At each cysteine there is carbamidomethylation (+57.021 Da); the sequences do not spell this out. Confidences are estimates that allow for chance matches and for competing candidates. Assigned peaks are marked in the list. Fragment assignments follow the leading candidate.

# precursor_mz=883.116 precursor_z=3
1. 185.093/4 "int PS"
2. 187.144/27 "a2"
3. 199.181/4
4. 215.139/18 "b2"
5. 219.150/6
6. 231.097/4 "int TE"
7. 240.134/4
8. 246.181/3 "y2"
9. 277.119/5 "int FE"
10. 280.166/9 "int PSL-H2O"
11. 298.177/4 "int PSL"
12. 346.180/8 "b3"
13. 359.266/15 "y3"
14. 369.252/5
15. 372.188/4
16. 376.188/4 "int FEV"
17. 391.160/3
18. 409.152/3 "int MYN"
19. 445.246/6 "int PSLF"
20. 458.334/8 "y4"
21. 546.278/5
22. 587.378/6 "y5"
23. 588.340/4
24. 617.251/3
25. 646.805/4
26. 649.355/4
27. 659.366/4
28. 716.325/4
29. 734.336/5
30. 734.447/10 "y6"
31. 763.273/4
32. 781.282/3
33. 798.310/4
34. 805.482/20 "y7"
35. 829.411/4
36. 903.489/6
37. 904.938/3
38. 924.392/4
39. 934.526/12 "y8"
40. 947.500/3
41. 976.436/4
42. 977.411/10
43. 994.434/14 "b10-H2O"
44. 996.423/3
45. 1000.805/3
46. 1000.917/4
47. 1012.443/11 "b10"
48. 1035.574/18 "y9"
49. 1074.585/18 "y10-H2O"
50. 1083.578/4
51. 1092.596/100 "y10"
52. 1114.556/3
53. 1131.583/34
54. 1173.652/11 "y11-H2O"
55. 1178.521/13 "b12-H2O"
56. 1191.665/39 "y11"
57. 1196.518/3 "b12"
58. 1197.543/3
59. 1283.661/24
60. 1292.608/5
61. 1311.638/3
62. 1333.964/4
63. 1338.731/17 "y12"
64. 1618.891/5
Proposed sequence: TIMYNSSGSAPSLFVGTEAFEVLVK - secure
PTMs: none
Formula: C120H187N27O38S
Theoretical neutral mass: 2646.3251 Da
Bond coverage: 15 of 24
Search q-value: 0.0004
Precursor neutral mass: 2646.326 Da

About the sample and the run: The sample was sourced from Saccharomyces cerevisiae. Sample details: material: affinity pull-down eluate. Digested with trypsin. For these measurements the instrument was Orbitrap Fusion Lumos. Processing: isotope clusters collapsed and converted to charge 1; other peaks left as measured.